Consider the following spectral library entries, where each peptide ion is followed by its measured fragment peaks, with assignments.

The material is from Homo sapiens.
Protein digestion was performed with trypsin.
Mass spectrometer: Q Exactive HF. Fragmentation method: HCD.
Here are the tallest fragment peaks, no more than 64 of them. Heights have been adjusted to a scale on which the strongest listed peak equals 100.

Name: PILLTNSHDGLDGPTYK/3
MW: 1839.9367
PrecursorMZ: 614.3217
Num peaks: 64
120.080 40
129.102 59 y1-18
130.086 13 y1-17
133.043 7
136.075 34 immonium Y
147.112 30 y1
158.092 10
159.092 7
169.133 5
171.112 9
172.438 4
173.128 6
175.118 26
183.149 100 a2
186.123 5
187.107 4
187.143 6
199.107 5
199.180 23
204.134 6
209.139 8
211.144 29 b2
225.097 4
227.175 14
233.165 13
244.400 4
253.092 6
258.145 9
261.160 4
269.124 4
286.139 8 internal DGL
310.176 13 y2
312.166 11
324.228 7 b3
392.199 5
485.232 6
486.302 7
508.218 8
508.277 8 y4
538.225 6
543.248 5 y10-17^2+
551.760 4 y10^2+
565.298 26 y5
570.334 7
623.243 4
646.333 11
652.296 5 y12^2+
680.323 11 y6
783.390 8
813.437 4
828.350 7
829.353 11
850.428 11 y8
898.418 5
941.442 5
942.440 11
965.455 11 y9
969.454 14
1180.007 10
1252.508 4
1316.125 4
1346.140 5
1521.587 5
1650.730 4
P(correct): 99%

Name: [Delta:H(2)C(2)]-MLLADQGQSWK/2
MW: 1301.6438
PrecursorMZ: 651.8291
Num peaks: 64
120.080 2
129.102 5 y1-18
130.068 100 a1
130.086 3 y1-17
136.075 1
147.112 7 y1
157.133 4 internal LA-28
158.063 12 b1
159.091 5 immonium W
169.133 3
175.118 2
185.128 3 internal LA
186.087 3 internal QG
187.071 1 internal AD
197.128 3
203.113 1
216.097 1 internal QS
217.136 1
225.196 4
243.152 54 a2
244.092 4 internal DQ
244.165 2
246.123 3 internal SW-28
253.190 1
271.147 36 b2
273.119 2 internal GQS
274.118 2 internal SW
288.170 1
297.119 3
300.155 1 internal LAD
301.113 2 internal DQG
314.145 2 internal QGQ
315.129 2 internal ADQ
316.164 1 y2-17
318.141 1
333.191 6 y2
366.140 1
372.151 2 internal ADQG
384.150 2
384.231 5 b3
389.177 1
401.177 1 internal QGQS
412.145 1
420.223 11 y3
428.213 1 internal LADQ
429.171 1 internal DQGQ
485.234 1
516.204 1
530.270 1 y4-18
531.254 2 y4-17
537.288 3
548.281 2 y4
587.241 1
605.302 8 y5
687.413 2
700.323 1
715.350 2 y6-18
716.334 7 y6-17
733.360 6 y6
800.496 1
848.387 7 y7
919.424 11 y8
1015.480 1 y9-17
1032.508 11 y9
P(correct): 90%